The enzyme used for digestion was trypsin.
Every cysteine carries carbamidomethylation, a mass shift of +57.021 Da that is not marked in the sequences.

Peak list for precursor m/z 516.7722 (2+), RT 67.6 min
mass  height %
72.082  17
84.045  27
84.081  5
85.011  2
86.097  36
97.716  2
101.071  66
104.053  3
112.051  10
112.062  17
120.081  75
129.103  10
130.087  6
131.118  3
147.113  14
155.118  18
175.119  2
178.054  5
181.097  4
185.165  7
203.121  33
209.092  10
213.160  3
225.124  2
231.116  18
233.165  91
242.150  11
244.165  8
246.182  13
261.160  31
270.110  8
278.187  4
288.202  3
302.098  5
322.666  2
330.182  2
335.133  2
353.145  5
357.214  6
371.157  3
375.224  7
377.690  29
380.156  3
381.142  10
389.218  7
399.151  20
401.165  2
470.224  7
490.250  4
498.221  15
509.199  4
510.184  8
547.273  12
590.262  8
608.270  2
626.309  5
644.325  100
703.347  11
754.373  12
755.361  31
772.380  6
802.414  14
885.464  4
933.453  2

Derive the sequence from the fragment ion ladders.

The precursor ion (m/z 516.7722, charge 2+) has a neutral mass of 1031.530 Da.

In the y series, reading runs from the C-terminus and begins at water plus a proton (19.018):
y1 147.113: +128.095 = K
y2 246.182: +99.069 = V
y3 375.224: +129.042 = E
y4 490.250: +115.026 = D
y5 547.273: +57.023 = G
y6 644.325: +97.052 = P
y7 772.380: +128.055 = Q
y8 885.464: +113.084 = L/I
From the end of the y ladder to the whole peptide (MH+): 147.07 = F

b ions read from the N-terminal end; the starting point is a proton (1.007):
b2 261.160: +260.153 = a gap (could be F + L/I, in either order)
b3 389.218: +128.058 = Q

Record: peptide FLQPGDEVK, matched; mass 1031.529 Da, calculated. The ladders do not distinguish L from I.

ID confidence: 0.99
Assignments:
72.082: imm V
84.045: imm E-H2O
84.081: imm K-NH3
86.097: imm L/I
101.071: imm Q
120.081: imm F
129.103: y1-H2O
130.087: y1-NH3
147.113: y1
233.165: a2
242.150: int LQ
246.182: y2
261.160: b2
270.110: int PGD
302.098: int GDE
322.666: y6²⁺
357.214: y3-H2O
375.224: y3
377.690: y7-H2O²⁺
389.218: b3
399.151: int PGDE
401.165: int GDEV
490.250: y4
498.221: int PGDEV
547.273: y5
626.309: y6-H2O
644.325: y6
754.373: y7-H2O
755.361: y7-NH3
772.380: y7
885.464: y8